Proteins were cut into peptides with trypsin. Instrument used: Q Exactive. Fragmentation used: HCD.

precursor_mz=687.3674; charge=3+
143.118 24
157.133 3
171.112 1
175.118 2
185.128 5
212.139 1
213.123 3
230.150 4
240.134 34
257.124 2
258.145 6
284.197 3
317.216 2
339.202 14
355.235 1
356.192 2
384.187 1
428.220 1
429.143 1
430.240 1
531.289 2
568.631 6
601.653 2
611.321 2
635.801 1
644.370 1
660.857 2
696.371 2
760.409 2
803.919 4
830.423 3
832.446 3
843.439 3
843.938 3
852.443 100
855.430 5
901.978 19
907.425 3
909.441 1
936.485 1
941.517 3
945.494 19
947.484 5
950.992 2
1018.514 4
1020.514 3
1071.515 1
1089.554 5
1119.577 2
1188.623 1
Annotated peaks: 175.118: y1, 909.441: y9, 611.321: y12++, 660.857: y13++, 696.371: y14++, 760.409: y15++, 803.919: y16++, 852.443: y17++, 568.631: y17+++, 901.978: y18++, 601.653: y18+++, 945.494: y19++, 171.112: b1, 258.145: b2, 843.439: y17-H2O++, 843.938: y17-NH3++, 936.485: y19-H2O++, 240.134: b2-H2O, 339.202: b3-H2O, 143.118: a1, 230.150: a2, 356.192: int(QAVG), 384.187: int(PSQA)
Peptide call: [+57.0215]-ISVPSQAVGVRPSASFTSGR (fairly confident)
PTMs: carbamidomethylation on the N-terminus; Elemental formula: C88H146N28O29; Monoisotopic mass: 2059.0811 Da; Share of listed intensity explained: 79%; Backbone bonds with an ion: 10 of 19; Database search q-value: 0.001; Measured neutral mass: 2059.080 Da